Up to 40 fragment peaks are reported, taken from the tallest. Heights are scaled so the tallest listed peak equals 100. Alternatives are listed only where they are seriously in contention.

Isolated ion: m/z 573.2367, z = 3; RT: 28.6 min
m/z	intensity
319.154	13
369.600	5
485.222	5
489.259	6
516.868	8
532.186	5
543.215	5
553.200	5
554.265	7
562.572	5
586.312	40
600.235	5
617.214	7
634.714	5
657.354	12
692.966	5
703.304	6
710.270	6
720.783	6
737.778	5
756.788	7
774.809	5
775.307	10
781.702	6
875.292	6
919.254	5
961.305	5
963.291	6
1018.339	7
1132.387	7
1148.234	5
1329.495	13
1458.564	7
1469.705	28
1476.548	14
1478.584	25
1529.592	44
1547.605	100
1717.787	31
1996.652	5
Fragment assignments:
| m/z | ion |
|---|---|
| 319.15 | y3 |
| 489.26 | y5 |
| 586.31 | y6 |
| 657.35 | y7 |
| 1329.50 | y14 |
| 1476.55 | y15 |
| 1547.61 | y16 |
| 1132.39 | b12 |
| 1458.56 | y15-H2O |
| 1529.59 | y16-H2O |
ID: AVAFMDSGAGTAPGLDGK and an iron(III) ion in place of three protons (+52.911 Da), position not fixed by the fragments (low)

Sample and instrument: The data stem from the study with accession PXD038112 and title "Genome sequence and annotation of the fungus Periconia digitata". Sample: Periconia digitata. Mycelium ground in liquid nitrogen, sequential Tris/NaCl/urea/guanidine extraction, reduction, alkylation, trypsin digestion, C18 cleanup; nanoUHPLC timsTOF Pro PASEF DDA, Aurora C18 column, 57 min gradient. Conditions of this sample: strain: Y3 (CNCM I-4278); material: mycelium. The peptides result from digestion with trypsin. Acquired on timsTOF Pro.